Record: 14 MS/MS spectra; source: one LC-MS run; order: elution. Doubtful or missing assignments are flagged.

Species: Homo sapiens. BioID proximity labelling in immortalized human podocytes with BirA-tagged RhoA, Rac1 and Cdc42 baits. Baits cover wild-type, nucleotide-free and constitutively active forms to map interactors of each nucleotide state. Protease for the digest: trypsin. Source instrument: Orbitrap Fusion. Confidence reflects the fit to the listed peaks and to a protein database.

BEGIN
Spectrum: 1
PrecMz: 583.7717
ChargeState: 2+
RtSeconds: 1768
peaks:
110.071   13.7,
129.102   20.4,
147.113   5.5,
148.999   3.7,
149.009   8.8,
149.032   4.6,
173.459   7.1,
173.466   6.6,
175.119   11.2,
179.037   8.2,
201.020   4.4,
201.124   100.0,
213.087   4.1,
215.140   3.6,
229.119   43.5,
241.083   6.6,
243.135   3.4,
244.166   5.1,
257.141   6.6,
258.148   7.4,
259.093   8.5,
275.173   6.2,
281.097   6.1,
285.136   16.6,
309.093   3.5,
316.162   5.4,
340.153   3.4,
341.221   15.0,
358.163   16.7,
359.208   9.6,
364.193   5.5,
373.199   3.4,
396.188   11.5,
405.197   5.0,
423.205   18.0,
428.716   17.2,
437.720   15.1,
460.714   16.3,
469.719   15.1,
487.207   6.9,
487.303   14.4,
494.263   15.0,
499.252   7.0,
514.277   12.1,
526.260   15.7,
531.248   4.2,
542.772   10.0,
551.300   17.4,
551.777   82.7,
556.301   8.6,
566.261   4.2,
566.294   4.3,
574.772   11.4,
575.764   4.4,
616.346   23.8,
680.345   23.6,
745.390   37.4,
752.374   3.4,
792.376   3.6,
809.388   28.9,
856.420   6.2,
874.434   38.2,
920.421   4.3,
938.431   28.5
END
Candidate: DLEEEKTM[Oxidation]R
Posterior probability: 99%
PTMs: oxidation on M8
Calculated monoisotopic mass: 1165.5285 Da
Backbone bonds with an ion: 7 of 8
Labelled peaks: 175.12 = y1, 201.12 = a2, 215.14 = int. LE-CO, 229.12 = b2, 241.08 = int. EE-H2O, 243.14 = int. LE, 258.15 = int. EK, 259.09 = int. EE, 340.15 = b3-H2O, 358.16 = b3, 359.21 = y3-CH4SO, 373.20 = y6-CH4SO++, 396.19 = y6-H2O++, 405.20 = y6++, 423.21 = y3, 437.72 = y7-CH4SO++, 460.71 = y7-H2O++, 469.72 = y7++, 487.21 = b4, 487.30 = y4-CH4SO, 494.26 = y8-CH4SO++, 526.26 = y8++, 551.30 = y4, 551.78 = precursor-CH4SO++, 574.77 = precursor-H2O++, 616.35 = y5-CH4SO, 680.35 = y5, 745.39 = y6-CH4SO, 809.39 = y6, 874.43 = y7-CH4SO, 920.42 = y7-H2O, 938.43 = y7

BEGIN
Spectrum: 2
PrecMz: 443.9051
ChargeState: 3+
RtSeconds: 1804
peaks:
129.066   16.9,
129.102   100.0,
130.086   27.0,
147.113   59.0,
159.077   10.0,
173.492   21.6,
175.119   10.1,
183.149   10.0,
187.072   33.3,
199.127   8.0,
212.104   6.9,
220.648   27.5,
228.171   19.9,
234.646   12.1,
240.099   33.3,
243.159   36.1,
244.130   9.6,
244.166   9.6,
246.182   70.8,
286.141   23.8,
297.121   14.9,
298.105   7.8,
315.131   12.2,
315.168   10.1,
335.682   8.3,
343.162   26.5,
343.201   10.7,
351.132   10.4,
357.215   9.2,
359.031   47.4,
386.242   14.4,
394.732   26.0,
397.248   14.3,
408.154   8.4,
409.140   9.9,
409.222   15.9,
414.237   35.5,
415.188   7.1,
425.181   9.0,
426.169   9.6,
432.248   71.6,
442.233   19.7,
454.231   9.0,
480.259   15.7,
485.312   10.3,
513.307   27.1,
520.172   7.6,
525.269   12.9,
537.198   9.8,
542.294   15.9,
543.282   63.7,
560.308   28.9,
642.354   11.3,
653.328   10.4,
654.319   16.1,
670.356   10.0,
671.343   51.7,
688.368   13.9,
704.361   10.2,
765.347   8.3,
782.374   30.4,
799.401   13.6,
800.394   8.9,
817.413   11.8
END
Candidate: VKDAVEQQGEVK
Posterior probability: 99%
PTMs: none
Calculated monoisotopic mass: 1328.6936 Da
Backbone bonds with an ion: 9 of 11
Labelled peaks: 129.10 = y1-H2O, 130.09 = y1-NH3, 147.11 = y1, 159.08 = int. DA-CO, 187.07 = int. DA, 228.17 = b2, 244.13 = int. KD, 246.18 = y2, 286.14 = int. DAV, 297.12 = int. QGE-H2O, 315.13 = int. QGE, 315.17 = int. KDA, 335.68 = y6-H2O++, 343.20 = b3, 357.22 = y3-H2O, 386.24 = a4, 414.24 = b4, 415.19 = int. DAVE, 432.25 = y4, 485.31 = a5, 513.31 = b5, 542.29 = y5-H2O, 543.28 = y5-NH3, 560.31 = y5, 642.35 = b6, 670.36 = y6-H2O, 671.34 = y6-NH3, 688.37 = y6, 799.40 = y7-H2O, 800.39 = y7-NH3, 817.41 = y7

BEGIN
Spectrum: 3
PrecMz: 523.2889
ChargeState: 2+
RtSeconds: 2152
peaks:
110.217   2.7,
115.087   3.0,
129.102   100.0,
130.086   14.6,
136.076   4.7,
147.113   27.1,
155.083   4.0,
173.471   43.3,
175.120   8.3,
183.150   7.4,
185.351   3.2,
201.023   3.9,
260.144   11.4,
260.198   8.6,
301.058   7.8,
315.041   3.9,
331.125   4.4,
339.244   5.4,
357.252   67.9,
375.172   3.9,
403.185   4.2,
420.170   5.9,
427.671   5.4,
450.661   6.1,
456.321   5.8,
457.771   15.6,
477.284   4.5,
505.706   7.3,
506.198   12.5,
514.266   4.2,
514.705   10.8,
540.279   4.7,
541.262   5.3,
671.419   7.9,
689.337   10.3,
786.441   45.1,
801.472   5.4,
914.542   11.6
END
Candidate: MKDNTVPLK
Posterior probability: 99%
PTMs: none
Calculated monoisotopic mass: 1044.5638 Da
Backbone bonds with an ion: 7 of 8
Labelled peaks: 129.10 = y1-H2O, 130.09 = y1-NH3, 147.11 = y1, 260.14 = b2, 260.20 = y2, 331.13 = int. DNT, 339.24 = y3-H2O, 357.25 = y3, 375.17 = b3, 456.32 = y4, 457.77 = y8++, 671.42 = y6, 689.34 = b6, 786.44 = y7, 914.54 = y8

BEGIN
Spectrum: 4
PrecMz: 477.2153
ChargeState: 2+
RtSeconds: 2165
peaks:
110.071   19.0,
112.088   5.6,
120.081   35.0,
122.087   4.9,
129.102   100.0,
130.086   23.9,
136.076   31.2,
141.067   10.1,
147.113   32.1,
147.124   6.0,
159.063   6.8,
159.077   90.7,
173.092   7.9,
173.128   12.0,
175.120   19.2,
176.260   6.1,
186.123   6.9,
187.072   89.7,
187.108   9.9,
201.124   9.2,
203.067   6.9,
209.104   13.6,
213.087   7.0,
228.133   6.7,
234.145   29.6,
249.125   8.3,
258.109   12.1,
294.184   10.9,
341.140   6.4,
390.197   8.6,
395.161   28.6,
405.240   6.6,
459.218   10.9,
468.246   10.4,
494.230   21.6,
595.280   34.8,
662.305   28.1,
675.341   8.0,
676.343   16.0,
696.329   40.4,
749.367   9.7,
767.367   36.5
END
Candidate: DAATTVC[Carboxymethyl]SK
Posterior probability: 99%
PTMs: carboxymethylation on C7
Calculated monoisotopic mass: 952.4172 Da
Backbone bonds with an ion: 7 of 8
Labelled peaks: 129.10 = y1-H2O, 130.09 = y1-NH3, 147.11 = y1, 159.08 = a2, 173.09 = int. AT, 173.13 = int. TV-CO, 187.07 = b2, 201.12 = int. TV, 234.15 = y2, 258.11 = b3, 341.14 = b4-H2O, 395.16 = y3, 494.23 = y4, 595.28 = y5, 696.33 = y6, 767.37 = y7

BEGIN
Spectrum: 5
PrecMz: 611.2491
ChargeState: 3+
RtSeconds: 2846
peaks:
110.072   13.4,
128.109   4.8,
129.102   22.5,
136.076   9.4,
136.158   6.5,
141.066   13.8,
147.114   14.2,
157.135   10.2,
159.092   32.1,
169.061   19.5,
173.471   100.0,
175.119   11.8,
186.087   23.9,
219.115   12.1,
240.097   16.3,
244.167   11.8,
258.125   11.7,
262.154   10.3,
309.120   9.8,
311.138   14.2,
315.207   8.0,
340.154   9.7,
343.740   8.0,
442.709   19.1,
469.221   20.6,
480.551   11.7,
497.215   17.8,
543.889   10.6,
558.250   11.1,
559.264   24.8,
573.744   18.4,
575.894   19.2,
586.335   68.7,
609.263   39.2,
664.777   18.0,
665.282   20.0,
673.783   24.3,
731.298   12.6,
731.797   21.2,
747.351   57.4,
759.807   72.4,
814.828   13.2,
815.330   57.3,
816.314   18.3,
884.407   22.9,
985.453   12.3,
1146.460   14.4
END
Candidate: ANQGDEAC[Carboxymethyl]THC[Carboxymethyl]PINSR
Posterior probability: 99%
PTMs: carboxymethylation on C8 and carboxymethylation on C11
Calculated monoisotopic mass: 1830.7261 Da
Backbone bonds with an ion: 12 of 15
Labelled peaks: 110.07 = H immonium, 169.06 = b2-NH3, 175.12 = y1, 186.09 = b2, 262.15 = y2, 442.71 = y7++, 573.74 = y9++, 586.34 = y5, 609.26 = y10++, 664.78 = y11-H2O++, 665.28 = y11-H2O++ M+1, 673.78 = y11++, 731.30 = y12++, 731.80 = y12++ M+1, 747.35 = y6, 759.81 = y13++, 814.83 = y14-H2O++, 815.33 = y14-NH3++, 884.41 = y7, 985.45 = y8, 1146.46 = y9

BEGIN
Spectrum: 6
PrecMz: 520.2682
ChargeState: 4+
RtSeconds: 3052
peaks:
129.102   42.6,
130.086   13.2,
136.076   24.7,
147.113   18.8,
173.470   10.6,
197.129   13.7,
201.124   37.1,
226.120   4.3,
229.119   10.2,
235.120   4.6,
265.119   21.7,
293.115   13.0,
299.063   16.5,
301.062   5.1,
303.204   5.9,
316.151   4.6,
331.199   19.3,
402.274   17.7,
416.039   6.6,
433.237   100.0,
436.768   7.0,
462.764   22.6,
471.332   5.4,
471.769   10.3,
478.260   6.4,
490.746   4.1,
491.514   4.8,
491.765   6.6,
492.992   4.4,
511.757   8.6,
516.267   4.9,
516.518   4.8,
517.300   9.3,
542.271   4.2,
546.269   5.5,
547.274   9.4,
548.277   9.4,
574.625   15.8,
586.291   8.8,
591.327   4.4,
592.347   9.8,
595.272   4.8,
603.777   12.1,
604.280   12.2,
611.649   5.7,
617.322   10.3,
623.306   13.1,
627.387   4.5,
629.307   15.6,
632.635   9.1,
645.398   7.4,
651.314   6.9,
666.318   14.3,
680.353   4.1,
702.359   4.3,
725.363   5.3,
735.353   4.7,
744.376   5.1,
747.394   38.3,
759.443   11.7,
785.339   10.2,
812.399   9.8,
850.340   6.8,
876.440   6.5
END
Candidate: DLKPHEDQQDINKDVGVK
Posterior probability: 99%
PTMs: none
Calculated monoisotopic mass: 2077.0440 Da
Backbone bonds with an ion: 13 of 17
Labelled peaks: 129.10 = y1-H2O, 130.09 = y1-NH3, 147.11 = y1, 201.12 = a2, 229.12 = b2, 303.20 = y3, 402.27 = y4, 436.77 = y8++, 491.51 = y17++++, 491.77 = y17++++ M+1, 517.30 = y5, 542.27 = y14+++, 546.27 = b9++, 574.63 = y15+++, 591.33 = b5, 595.27 = b10-NH3++, 603.78 = b10++, 604.28 = b10++ M+1, 617.32 = y16+++, 627.39 = y6-H2O, 645.40 = y6, 651.31 = b11-H2O++, 702.36 = b6-H2O, 744.38 = y13++, 759.44 = y7

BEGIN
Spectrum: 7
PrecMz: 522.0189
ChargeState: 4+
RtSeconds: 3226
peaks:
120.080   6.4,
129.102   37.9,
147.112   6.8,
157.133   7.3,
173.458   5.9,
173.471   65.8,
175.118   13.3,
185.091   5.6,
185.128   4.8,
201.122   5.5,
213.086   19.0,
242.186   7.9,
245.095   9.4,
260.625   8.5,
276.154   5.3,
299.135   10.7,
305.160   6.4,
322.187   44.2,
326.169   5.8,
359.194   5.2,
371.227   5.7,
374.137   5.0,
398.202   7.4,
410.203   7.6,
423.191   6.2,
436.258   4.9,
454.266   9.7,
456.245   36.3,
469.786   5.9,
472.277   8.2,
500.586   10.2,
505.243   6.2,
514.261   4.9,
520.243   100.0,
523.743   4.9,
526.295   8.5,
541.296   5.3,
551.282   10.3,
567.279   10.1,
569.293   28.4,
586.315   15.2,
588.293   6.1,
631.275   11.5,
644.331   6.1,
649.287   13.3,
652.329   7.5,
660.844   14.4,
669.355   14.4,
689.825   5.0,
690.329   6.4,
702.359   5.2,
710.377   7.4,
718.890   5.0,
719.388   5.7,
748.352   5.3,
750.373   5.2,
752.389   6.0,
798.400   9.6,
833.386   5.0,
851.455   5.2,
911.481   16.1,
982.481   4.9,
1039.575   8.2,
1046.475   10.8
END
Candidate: KLETNPDIKPSNVEPM[Oxidation]EK
Posterior probability: 99%
PTMs: oxidation on M16
Calculated monoisotopic mass: 2084.0460 Da
Backbone bonds with an ion: 13 of 17
Labelled peaks: 129.10 = y1-H2O, 147.11 = y1, 185.09 = int. PS, 213.09 = int. PD, 242.19 = b2, 245.10 = int. PM[Oxidation], 260.63 = y4++, 276.15 = y2, 299.14 = int. PSN, 326.17 = int. PDI, 359.19 = y3-CH4SO, 371.23 = b3, 374.14 = int. EPM[Oxidation], 398.20 = int. PSNV, 423.19 = y3, 454.27 = b4-H2O, 456.25 = b8++, 472.28 = b4, 500.59 = y13+++, 520.24 = y4, 523.74 = y9++, 569.29 = b5-NH3, 586.32 = b5, 631.28 = y5-H2O, 644.33 = y11++, 649.29 = y5, 660.84 = b12-NH3++, 669.36 = b12++, 710.38 = b13-NH3++, 718.89 = b13++, 719.39 = b13++ M+1, 748.35 = y6, 750.37 = y13++, 798.40 = b7, 911.48 = b8, 982.48 = y9-CH4SO, 1039.58 = b9, 1046.48 = y9

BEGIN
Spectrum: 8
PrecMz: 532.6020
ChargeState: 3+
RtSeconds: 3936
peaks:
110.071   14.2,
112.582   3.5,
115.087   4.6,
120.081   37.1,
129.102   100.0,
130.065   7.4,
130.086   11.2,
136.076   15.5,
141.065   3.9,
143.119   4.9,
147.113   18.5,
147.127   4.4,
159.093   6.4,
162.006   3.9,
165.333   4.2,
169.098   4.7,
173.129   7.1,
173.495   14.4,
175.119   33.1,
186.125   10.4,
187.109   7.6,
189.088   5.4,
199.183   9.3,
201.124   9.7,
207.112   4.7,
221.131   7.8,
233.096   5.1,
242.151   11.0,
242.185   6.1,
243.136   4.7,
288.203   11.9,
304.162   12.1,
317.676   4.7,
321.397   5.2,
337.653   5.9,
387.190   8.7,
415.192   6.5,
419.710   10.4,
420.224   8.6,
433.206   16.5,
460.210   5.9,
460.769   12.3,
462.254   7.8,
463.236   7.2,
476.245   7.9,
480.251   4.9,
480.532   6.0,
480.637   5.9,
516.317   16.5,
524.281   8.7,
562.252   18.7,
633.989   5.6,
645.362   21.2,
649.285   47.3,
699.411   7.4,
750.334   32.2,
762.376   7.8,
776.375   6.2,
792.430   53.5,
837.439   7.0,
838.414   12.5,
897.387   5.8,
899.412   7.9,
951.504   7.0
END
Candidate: IKIQESFTSEEER
Posterior probability: 99%
PTMs: none
Calculated monoisotopic mass: 1594.7839 Da
Backbone bonds with an ion: 8 of 12
Labelled peaks: 120.08 = F immonium, 175.12 = y1, 242.19 = b2, 304.16 = y2, 415.19 = y3-H2O, 433.21 = y3, 562.25 = y4, 649.29 = y5, 699.41 = b6, 750.33 = y6, 897.39 = y7

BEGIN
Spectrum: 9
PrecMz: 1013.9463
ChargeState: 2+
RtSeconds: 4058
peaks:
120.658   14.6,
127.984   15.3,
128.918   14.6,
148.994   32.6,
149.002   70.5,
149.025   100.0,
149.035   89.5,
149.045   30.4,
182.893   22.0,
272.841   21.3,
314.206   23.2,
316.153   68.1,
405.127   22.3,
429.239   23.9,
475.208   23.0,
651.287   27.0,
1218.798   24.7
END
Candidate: DVTVREGDDIEM[Oxidation]PC[Carboxymethyl]AFR
Posterior probability: 60%
Labelled peaks: 316.15 = b3, 651.29 = y5

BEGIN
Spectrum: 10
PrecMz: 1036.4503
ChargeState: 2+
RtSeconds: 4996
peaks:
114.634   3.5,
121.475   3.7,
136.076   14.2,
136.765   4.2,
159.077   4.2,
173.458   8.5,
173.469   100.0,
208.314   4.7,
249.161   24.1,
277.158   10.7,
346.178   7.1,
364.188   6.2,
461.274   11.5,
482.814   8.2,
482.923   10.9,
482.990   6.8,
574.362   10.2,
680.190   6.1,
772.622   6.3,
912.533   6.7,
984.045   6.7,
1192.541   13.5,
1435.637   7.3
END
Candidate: YLSADSGDADDSDADLGSAVK
Posterior probability: 90%
PTMs: none
Calculated monoisotopic mass: 2070.8866 Da
Backbone bonds with an ion: 6 of 20
Labelled peaks: 136.08 = Y immonium, 249.16 = a2, 277.16 = b2, 346.18 = b3-H2O, 364.19 = b3, 461.27 = y5, 574.36 = y6, 1192.54 = y12, 1435.64 = y15

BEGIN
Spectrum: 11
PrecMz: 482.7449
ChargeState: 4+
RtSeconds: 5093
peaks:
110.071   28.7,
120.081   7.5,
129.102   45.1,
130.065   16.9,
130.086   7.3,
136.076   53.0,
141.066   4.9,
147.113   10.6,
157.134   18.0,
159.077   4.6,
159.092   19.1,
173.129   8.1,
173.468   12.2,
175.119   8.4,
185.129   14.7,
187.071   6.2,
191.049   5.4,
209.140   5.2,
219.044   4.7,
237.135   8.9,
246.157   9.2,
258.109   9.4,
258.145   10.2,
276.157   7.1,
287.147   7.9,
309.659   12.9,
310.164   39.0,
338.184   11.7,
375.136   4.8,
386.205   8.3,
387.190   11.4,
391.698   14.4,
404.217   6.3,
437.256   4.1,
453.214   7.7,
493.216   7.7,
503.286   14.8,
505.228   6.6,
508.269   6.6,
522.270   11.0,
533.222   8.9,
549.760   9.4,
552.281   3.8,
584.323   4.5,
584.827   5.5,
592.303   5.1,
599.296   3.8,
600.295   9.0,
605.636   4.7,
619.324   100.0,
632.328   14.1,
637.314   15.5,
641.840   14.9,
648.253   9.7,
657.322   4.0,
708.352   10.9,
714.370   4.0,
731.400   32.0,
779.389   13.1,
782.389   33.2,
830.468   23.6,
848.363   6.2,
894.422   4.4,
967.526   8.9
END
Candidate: IKGC[Carboxymethyl]WDSIHVVEVQEK
Posterior probability: 99%
PTMs: carboxymethylation on C4
Calculated monoisotopic mass: 1926.9509 Da
Backbone bonds with an ion: 12 of 15
Labelled peaks: 110.07 = H immonium, 129.10 = y1-H2O, 130.09 = y1-NH3, 147.11 = y1, 159.09 = W immonium, 258.15 = y2-H2O, 276.16 = y2, 338.18 = int. SIH, 386.21 = y3-H2O, 387.19 = y3-NH3, 404.22 = y3, 437.26 = int. SIHV, 453.21 = int. DSIH, 503.29 = y4, 533.22 = int. KGC[Carboxymethyl]W, 549.76 = b9++, 584.32 = y10++, 584.83 = y10++ M+1, 599.30 = b10++, 605.64 = y15+++, 632.33 = y5, 641.84 = y11++, 714.37 = y6-NH3, 731.40 = y6, 830.47 = y7, 848.36 = b7, 967.53 = y8

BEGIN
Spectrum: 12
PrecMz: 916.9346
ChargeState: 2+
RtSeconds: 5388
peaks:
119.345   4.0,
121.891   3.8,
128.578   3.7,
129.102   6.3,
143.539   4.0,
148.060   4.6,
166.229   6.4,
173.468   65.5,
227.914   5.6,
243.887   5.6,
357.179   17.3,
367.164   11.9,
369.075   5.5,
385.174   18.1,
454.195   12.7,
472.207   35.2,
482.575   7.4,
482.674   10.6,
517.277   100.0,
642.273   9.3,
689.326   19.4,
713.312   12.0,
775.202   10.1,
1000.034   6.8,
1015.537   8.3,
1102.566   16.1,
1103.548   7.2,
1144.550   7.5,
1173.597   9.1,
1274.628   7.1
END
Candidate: [Gln->pyro-Glu]-QSSVSSTASVNLGDPGSTR
Posterior probability: 90%
PTMs: cyclisation to pyroglutamate on the N-terminus
Calculated monoisotopic mass: 1831.8548 Da
Backbone bonds with an ion: 8 of 18
Labelled peaks: 357.18 = a4, 367.16 = b4-H2O, 385.17 = b4, 454.20 = b5-H2O, 472.21 = b5, 517.28 = y5, 642.27 = b7-H2O, 689.33 = y7, 713.31 = b8-H2O, 1015.54 = y10, 1102.57 = y11, 1144.55 = b12, 1173.60 = y12, 1274.63 = y13

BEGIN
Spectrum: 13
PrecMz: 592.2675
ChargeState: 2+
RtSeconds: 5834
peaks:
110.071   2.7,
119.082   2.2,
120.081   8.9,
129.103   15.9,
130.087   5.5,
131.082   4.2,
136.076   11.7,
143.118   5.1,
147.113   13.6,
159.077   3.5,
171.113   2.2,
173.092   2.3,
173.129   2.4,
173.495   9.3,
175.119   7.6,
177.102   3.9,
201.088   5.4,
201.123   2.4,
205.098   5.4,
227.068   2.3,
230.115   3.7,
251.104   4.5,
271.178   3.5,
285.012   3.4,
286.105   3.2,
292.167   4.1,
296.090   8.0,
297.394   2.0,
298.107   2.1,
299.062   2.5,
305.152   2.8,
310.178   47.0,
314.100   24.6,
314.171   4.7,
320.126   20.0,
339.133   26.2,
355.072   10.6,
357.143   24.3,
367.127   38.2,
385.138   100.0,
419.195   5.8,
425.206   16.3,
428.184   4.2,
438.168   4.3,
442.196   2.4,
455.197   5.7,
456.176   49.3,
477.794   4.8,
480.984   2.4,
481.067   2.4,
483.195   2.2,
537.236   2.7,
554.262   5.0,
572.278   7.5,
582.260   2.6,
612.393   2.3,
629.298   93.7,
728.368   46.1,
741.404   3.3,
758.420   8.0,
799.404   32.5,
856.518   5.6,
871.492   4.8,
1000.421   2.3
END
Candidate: [Gln->pyro-Glu]-QDSAAVGFDYK
Posterior probability: 99%
PTMs: cyclisation to pyroglutamate on the N-terminus
Calculated monoisotopic mass: 1182.5193 Da
Backbone bonds with an ion: 9 of 10
Labelled peaks: 120.08 = F immonium, 129.10 = y1-H2O, 130.09 = y1-NH3, 131.08 = int. SA-CO, 136.08 = Y immonium, 143.12 = int. AV-CO, 147.11 = y1, 159.08 = int. SA, 171.11 = int. AV, 177.10 = int. GF-CO, 205.10 = int. GF, 227.07 = b2, 230.12 = int. SAA, 286.11 = a3, 292.17 = y2-H2O, 296.09 = b3-H2O, 310.18 = y2, 314.10 = b3, 320.13 = int. GFD, 357.14 = a4, 367.13 = b4-H2O, 385.14 = b4, 419.20 = int. VGFD, 425.21 = y3, 428.18 = a5, 438.17 = b5-H2O, 456.18 = b5, 537.24 = b6-H2O, 554.26 = y4-H2O, 572.28 = y4, 629.30 = y5, 728.37 = y6, 799.40 = y7

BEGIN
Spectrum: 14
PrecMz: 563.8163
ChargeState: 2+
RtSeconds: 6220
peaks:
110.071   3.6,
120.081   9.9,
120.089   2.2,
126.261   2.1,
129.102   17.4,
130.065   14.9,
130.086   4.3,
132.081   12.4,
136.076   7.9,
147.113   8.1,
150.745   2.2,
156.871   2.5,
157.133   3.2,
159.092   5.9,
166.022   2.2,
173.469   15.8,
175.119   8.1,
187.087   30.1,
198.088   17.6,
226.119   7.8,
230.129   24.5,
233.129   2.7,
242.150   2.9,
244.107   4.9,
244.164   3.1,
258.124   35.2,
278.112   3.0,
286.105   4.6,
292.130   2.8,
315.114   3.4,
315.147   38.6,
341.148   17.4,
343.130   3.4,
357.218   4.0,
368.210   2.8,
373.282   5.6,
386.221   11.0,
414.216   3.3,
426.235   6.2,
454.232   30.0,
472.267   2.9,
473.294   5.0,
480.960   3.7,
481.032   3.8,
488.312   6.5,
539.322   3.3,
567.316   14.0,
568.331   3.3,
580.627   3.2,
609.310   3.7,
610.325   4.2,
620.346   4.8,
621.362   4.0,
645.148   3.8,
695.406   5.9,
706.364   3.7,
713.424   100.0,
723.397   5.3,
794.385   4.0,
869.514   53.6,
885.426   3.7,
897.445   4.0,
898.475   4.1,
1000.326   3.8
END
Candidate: AWGVPQDLIK
Posterior probability: 99%
PTMs: none
Calculated monoisotopic mass: 1125.6182 Da
Backbone bonds with an ion: 6 of 9
Labelled peaks: 129.10 = y1-H2O, 130.09 = y1-NH3, 147.11 = y1, 159.09 = W immonium, 226.12 = int. PQ, 230.13 = a2, 244.11 = int. WG, 258.12 = b2, 315.15 = b3, 341.15 = int. PQD, 357.22 = y6++, 373.28 = y3, 386.22 = a4, 414.22 = b4, 454.23 = int. PQDL, 488.31 = y4, 567.32 = int. PQDLI, 695.41 = y6-H2O, 713.42 = y6, 869.51 = y8